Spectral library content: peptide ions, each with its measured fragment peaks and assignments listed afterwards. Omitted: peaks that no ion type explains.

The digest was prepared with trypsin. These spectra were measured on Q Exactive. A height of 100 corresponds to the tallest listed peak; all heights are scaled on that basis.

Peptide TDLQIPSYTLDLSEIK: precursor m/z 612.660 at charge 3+
129.102 46 y1-H2O
130.086 15 y1-NH3
136.076 100 imm Y
147.113 38 y1
185.092 17 PS internal
189.087 27 a2
201.123 24 LS internal
214.155 17 LQ-CO internal
217.082 63 b2
229.119 52 DL internal
242.150 71 LQ internal
260.196 40 y2
302.171 14 a3
312.155 14 b3-H2O
330.166 49 b3
342.202 17 LDL internal
357.177 14 DLQ internal
371.229 15 y3-H2O
445.194 18 DLSE internal
458.224 72 b4
476.272 32 y4
554.282 19 b5-NH3
571.309 45 b5
589.356 34 y5
624.333 16 y11-H2O(2+)
704.381 77 y6
817.467 32 y7
918.517 44 y8
1081.580 15 y9
1247.649 18 y11-H2O
Posterior probability: 0.99